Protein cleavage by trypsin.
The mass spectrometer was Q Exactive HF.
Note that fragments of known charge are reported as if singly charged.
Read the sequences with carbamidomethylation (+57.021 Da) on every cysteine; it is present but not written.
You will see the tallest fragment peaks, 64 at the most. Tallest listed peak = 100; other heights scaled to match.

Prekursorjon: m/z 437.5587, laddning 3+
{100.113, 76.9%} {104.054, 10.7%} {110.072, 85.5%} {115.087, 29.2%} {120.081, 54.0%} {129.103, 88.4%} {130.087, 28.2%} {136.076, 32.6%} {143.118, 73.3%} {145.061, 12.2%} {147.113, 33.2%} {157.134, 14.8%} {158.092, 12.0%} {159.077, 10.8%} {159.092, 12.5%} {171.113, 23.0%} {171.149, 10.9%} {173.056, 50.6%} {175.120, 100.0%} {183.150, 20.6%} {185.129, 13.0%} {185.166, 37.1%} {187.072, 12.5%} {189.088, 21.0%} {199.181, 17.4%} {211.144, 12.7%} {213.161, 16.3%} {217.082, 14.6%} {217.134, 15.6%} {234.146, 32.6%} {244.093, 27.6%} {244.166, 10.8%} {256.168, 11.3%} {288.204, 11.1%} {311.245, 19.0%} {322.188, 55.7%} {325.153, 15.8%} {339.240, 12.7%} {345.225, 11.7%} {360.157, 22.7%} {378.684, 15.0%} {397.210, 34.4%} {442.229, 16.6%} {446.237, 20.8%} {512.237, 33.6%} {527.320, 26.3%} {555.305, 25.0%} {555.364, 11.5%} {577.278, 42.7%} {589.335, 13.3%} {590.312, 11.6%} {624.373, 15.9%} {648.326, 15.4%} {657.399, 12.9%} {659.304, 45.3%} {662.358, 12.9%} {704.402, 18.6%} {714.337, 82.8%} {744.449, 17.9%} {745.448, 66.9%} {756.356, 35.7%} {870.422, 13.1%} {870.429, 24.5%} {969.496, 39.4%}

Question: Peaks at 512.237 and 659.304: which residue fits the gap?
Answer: They sit 147.067 apart, and that matches phenylalanine (F) (residue mass 147.068).

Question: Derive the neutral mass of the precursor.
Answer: That works out to 1309.654 Da: (m/z − 1.00728) × 3.

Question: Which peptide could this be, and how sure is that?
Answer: SEKPLPFDYSK
ID confidence: 99%
Close rivals: none

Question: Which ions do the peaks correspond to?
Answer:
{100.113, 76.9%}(none) {104.054, 10.7%}(none) {110.072, 85.5%}(none) {115.087, 29.2%}(none) {120.081, 54.0%}(Imm-F) {129.103, 88.4%}(y_1-18) {130.087, 28.2%}(y_1-17) {136.076, 32.6%}(Imm-Y) {143.118, 73.3%}(none) {145.061, 12.2%}(none) {147.113, 33.2%}(y_1) {157.134, 14.8%}(none) {158.092, 12.0%}(none) {159.077, 10.8%}(none) {159.092, 12.5%}(none) {171.113, 23.0%}(none) {171.149, 10.9%}(none) {173.056, 50.6%}(none) {175.120, 100.0%}(none) {183.150, 20.6%}(none) {185.129, 13.0%}(none) {185.166, 37.1%}(none) {187.072, 12.5%}(none) {189.088, 21.0%}(a_2) {199.181, 17.4%}(none) {211.144, 12.7%}(none) {213.161, 16.3%}(none) {217.082, 14.6%}(b_2) {217.134, 15.6%}(none) {234.146, 32.6%}(y_2) {244.093, 27.6%}(none) {244.166, 10.8%}(none) {256.168, 11.3%}(none) {288.204, 11.1%}(none) {311.245, 19.0%}(none) {322.188, 55.7%}(none) {325.153, 15.8%}(none) {339.240, 12.7%}(internal KPL) {345.225, 11.7%}(none) {360.157, 22.7%}(internal PFD) {378.684, 15.0%}(y_6^2) {397.210, 34.4%}(y_3) {442.229, 16.6%}(b_4) {446.237, 20.8%}(none) {512.237, 33.6%}(y_4) {527.320, 26.3%}(none) {555.305, 25.0%}(none) {555.364, 11.5%}(none) {577.278, 42.7%}(none) {589.335, 13.3%}(none) {590.312, 11.6%}(none) {624.373, 15.9%}(none) {648.326, 15.4%}(none) {657.399, 12.9%}(none) {659.304, 45.3%}(y_5) {662.358, 12.9%}(none) {704.402, 18.6%}(none) {714.337, 82.8%}(none) {744.449, 17.9%}(none) {745.448, 66.9%}(none) {756.356, 35.7%}(y_6) {870.422, 13.1%}(none) {870.429, 24.5%}(none) {969.496, 39.4%}(none)

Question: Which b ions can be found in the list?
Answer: b2 and b4.

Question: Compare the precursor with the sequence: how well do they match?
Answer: The theoretical value, m/z 437.5591, yields a relative error of -0.9 ppm.